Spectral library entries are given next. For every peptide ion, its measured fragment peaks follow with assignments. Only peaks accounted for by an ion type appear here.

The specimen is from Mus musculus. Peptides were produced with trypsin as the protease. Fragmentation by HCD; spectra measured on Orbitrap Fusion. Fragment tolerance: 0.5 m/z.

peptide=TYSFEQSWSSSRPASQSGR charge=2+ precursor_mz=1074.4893
175.12; 11 = y1 | 232.21; 4 = y2 | 237.13; 14 = a2 | 265.19; 7 = b2 | 319.20; 5 = y3
334.08; 6 = b3-18 | 352.13; 6 = b3 | 447.12; 4 = y4 | 471.23; 4 = a4 | 481.19; 5 = b4-18
534.19; 4 = y5 | 610.14; 5 = b5-18 | 644.48; 68 = y12-18^2+ | 702.40; 33 = y7 | 703.41; 11 = y7 isotope
756.48; 10 = b6 | 761.09; 47 = y14^2+ | 942.65; 15 = y17^2+ | 1065.87; 100 = prec-18^2+ | 1102.52; 15 = y11-17
1103.59; 10 = y11-17 isotope | 1116.37; 7 = b9 | 1288.69; 8 = y12-17 | 1290.64; 4 = b11 | 1375.68; 9 = y13-17
1418.77; 2 = a12 | 1446.63; 6 = b12 | 1447.59; 6 = b12 isotope
Match confidence: high, 99%

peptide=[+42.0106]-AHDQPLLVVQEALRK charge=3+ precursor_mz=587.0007
129.12; 27 = y1-18 | 233.21; 22 = b2-18 | 244.12; 16 = y4^2+ | 251.06; 19 = b2 | 296.25; 23 = b5^2+
352.80; 35 = b6^2+ or y9^3+ | 372.93; 25 = y6^2+ | 409.35; 35 = b7^2+ | 422.36; 32 = y7^2+ | 487.39; 36 = y4
494.20; 78 = b4 | 495.21; 25 = b4 isotope | 549.60; 52 = y14^3+ | 591.29; 26 = b5 | 616.41; 63 = y5
617.34; 25 = y5 isotope | 633.69; 30 = y11^2+ | 704.40; 87 = b6 | 705.33; 28 = b6 isotope | 744.40; 100 = y6
745.41; 41 = y6 isotope | 817.44; 85 = b7 | 818.37; 46 = b7 isotope | 843.50; 81 = y7 | 844.54; 41 = y7 isotope
916.52; 56 = b8 | 917.47; 36 = b8 isotope | 942.61; 35 = y8 | 943.60; 23 = y8 isotope | 1015.54; 13 = b9
1016.58; 8 = b9 isotope | 1055.65; 14 = y9 | 1056.71; 6 = y9 isotope | 1265.85; 3 = y11
Match confidence: high, 99%

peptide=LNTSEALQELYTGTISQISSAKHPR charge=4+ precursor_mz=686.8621
136.10; 42 = immonium Y | 228.15; 14 = b2 | 272.22; 21 = y2 | 329.20; 16 = b3 | 365.42; 5 = b7^2+
398.32; 5 = b4-18 | 409.28; 18 = y3 | 442.35; 9 = y12^3+ | 556.00; 31 = y10^2+ | 598.32; 10 = b6-18
616.33; 16 = b6 | 691.59; 66 = y13^2+ | 742.11; 100 = y14^2+ | 782.47; 23 = y7 | 783.48; 10 = y7 isotope
814.63; 21 = y15-18^2+ | 823.69; 80 = y15^2+ | 880.19; 31 = y16^2+ | 944.76; 27 = y17^2+ | 969.54; 14 = b9-17
986.46; 17 = b9 | 1008.83; 9 = y18^2+ | 1082.56; 6 = b10-17 | 1099.63; 9 = b10 | 1110.66; 17 = y10
1111.61; 10 = y10 isotope | 1223.78; 2 = y11 | 1324.73; 1 = y12
Match confidence: high, 99%

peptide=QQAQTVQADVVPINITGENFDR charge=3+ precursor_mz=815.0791
129.07; 17 = b2^2+ | 175.07; 16 = y1 | 240.09; 10 = b2-17 | 311.16; 8 = b3-17 | 438.27; 11 = b4-18
456.09; 12 = b4 | 535.41; 11 = b10^2+ | 539.24; 11 = b5-18 | 557.28; 10 = b5 | 638.48; 37 = y11^2+
656.37; 22 = b6 | 737.36; 20 = y6 | 794.49; 9 = b15-18^2+ | 838.37; 40 = y7 | 839.38; 21 = y7 isotope
951.46; 23 = y8 | 952.37; 16 = y8 isotope | 970.46; 41 = b9 | 971.46; 16 = b9 isotope | 1051.57; 12 = b10-18
1065.52; 43 = y9 | 1066.52; 21 = y9 isotope | 1069.49; 12 = b10 | 1168.66; 10 = b11 | 1169.60; 9 = b11 isotope
1178.58; 7 = y10 | 1258.60; 7 = y11-17 | 1275.63; 100 = y11 | 1276.64; 59 = y11 isotope | 1374.69; 4 = y12
Match confidence: high, 99%

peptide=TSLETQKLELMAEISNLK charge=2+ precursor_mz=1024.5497
129.11; 100 = y1-18 | 260.13; 36 = y2 | 284.15; 57 = b3-18 | 357.21; 33 = y3-17 | 374.25; 29 = y3
431.20; 30 = b4 | 461.28; 53 = y4 | 504.23; 32 = a5 | 532.37; 25 = b5 | 574.32; 28 = y5
632.39; 29 = a6 | 642.38; 35 = b6-18 | 703.40; 33 = y6 | 760.46; 42 = a7 | 774.42; 43 = y7
809.63; 49 = y14^2+ | 874.30; 35 = y15^2+ | 901.58; 54 = b8 | 1015.79; 82 = prec-18^2+ | 1147.58; 73 = y10
1260.75; 67 = y11 | 1261.70; 60 = y11 isotope | 1388.83; 25 = y12 | 1516.82; 4 = y13
Match confidence: high, 99%

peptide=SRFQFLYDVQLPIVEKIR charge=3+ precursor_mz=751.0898
136.12; 28 = immonium Y | 175.11; 9 = y1 | 288.21; 5 = y2 | 390.27; 4 = b6^2+ | 416.37; 5 = y3
427.79; 23 = y7^2+ | 484.52; 7 = y8^2+ | 519.31; 8 = b4 | 529.44; 12 = b8^2+ or y13^3+ | 539.43; 5 = y9-18^2+
545.36; 5 = y4 | 579.06; 5 = b9^2+ | 644.49; 16 = y5 | 666.34; 9 = b5 | 699.40; 5 = b11^2+
757.53; 8 = y6 | 779.48; 22 = b6 | 780.47; 10 = b6 isotope | 854.60; 100 = y7 | 855.56; 43 = y7 isotope
942.50; 15 = b7 | 943.57; 9 = b7 isotope | 967.65; 19 = y8 | 968.77; 11 = y8 isotope | 1057.53; 39 = b8
1058.53; 25 = b8 isotope | 1095.66; 11 = y9 | 1096.68; 5 = y9 isotope | 1156.58; 15 = b9 | 1157.55; 9 = b9 isotope
1284.67; 20 = b10 | 1285.64; 12 = b10 isotope | 1309.81; 2 = y11 | 1310.77; 2 = y11 isotope | 1397.69; 8 = b11
1398.68; 4 = b11 isotope
Match confidence: high, 99%